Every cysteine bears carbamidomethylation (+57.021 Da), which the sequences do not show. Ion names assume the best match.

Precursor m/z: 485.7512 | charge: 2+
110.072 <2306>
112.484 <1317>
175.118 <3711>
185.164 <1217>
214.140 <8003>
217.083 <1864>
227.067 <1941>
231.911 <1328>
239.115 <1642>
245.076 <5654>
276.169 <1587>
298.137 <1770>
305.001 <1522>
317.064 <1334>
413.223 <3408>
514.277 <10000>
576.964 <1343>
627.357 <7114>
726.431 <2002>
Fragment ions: 110.07 imm(H); 175.12 y1; 217.08 a2; 227.07 b2-18; 239.12 internal-TH; 245.08 b2; 276.17 y2; 413.22 y3; 514.28 y4; 627.36 y5; 726.43 y6
Rank 1: EDVLTHTR [99%]
Modified residues: none; Molecular formula: C40H67N13O15; Share of listed intensity explained: 70%; Backbone bonds with an ion: 6 of 7; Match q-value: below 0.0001

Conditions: The specimen is from Mycobacterium tuberculosis. The sample: material: cells; medium: Middlebrook 7H9 with OADC; extract: whole-cell lysate, in-gel trypsin digest. For digestion, trypsin was used. The mass spectrometer was Q Exactive.